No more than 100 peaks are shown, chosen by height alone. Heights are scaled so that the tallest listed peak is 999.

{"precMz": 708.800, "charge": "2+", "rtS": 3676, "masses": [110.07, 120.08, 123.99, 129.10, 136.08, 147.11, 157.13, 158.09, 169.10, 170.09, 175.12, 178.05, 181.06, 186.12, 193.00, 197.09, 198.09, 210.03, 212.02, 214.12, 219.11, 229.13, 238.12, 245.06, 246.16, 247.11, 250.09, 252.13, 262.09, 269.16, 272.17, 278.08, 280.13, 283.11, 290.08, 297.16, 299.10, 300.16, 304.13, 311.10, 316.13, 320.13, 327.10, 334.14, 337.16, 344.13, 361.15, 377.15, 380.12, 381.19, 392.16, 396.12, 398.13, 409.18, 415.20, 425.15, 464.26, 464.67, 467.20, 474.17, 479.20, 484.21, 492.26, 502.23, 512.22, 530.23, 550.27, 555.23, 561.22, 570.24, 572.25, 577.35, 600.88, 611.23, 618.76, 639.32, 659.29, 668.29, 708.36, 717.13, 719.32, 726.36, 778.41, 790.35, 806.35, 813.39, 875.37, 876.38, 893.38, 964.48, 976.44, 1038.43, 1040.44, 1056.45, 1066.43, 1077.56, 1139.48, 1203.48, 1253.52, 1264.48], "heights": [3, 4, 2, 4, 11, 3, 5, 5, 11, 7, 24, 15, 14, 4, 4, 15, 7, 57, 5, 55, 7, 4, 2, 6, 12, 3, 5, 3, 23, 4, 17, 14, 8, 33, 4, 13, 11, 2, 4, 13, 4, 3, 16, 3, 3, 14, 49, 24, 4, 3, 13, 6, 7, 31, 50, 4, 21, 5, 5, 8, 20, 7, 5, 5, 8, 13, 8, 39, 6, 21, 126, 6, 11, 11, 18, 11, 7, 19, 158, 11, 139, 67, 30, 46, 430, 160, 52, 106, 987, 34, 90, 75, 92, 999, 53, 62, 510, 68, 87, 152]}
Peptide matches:
* VNM(ox)YSSFYM(diox)AR (0.90)
Theoretical neutral mass: 1415.5850 Da
Intensity explained: 71%
Bonds covered: 9 of 10
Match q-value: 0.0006
From protein: Betaine lipid synthase (BTA1, Q6DN05)
Position in protein: 648-658
Precursor neutral mass: 1415.585 Da
Order taken from the database: V1-N2
Labelled peaks:
175.12,y1
246.16,y2
409.18,y3
572.25,y4
719.32,y5
806.35,y6
893.38,y7
1056.45,y8
1203.48,y9
214.12,b2
361.15,b3
158.09,y1-NH3
229.13,y2-NH3
392.16,y3-NH3
555.23,y4-NH3
875.37,y7-H2O
1038.43,y8-H2O
1139.48,y9-CH4SO
1253.52,y10-CH4SO
197.09,b2-NH3
297.16,b3-CH4SO
344.13,b3-NH3
186.12,a2
262.09,internal NM(ox)
283.11,internal M(ox)Y-CO
299.10,internal YM(diox)-CO
311.10,internal M(ox)Y
327.10,internal YM(diox)
425.15,internal NM(ox)Y
474.17,internal FYM(diox)
120.08,immonium F
136.08,immonium Y

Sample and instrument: Sample organism: Chlamydomonas reinhardtii. Sample details: material: isolated lipid droplets; treatment: nitrogen starvation; genotype: wild type. The digesting enzyme was trypsin. Acquisition instrument: Q Exactive HF.